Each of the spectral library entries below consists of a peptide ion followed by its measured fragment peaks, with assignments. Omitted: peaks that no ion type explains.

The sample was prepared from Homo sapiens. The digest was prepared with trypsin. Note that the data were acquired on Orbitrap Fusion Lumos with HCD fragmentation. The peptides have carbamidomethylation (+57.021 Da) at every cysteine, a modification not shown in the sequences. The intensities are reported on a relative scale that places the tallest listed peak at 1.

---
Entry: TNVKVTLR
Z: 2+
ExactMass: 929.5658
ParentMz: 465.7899
mz_values: [175.119,216.097,415.267,488.323,616.417,715.484]
intensity_values: [1.00,0.49,0.16,0.30,0.48,0.19]
annotation: ["y1+","b2+","y7++","y4+","y5+","y6+"]
Estimated probability: 98%

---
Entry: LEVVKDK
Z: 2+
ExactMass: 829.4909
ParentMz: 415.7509
mz_values: [129.102,130.086,147.113,201.123,215.138,216.139,228.169,229.117,243.133,244.132,262.140,294.688,342.199,350.204,372.224,390.235,442.265,471.293,489.303,588.371,699.399,717.414]
intensity_values: [1.00,0.23,0.26,0.05,0.81,0.06,0.09,0.05,0.62,0.10,0.21,0.06,0.05,0.08,0.08,0.34,0.12,0.06,0.32,0.86,0.11,0.45]
annotation: ["y1-H2O+","y1-NH3+","y1+","int. EV-CO","a2+","a2+ iso1","int. VK","int. EV","b2+","y2-H2O+","y2+","y5++","b3+","y6-H2O++","y3-H2O+","y3+","int. VVKD","y4-H2O+","y4+","y5+","y6-H2O+","y6+"]
Estimated probability: 99%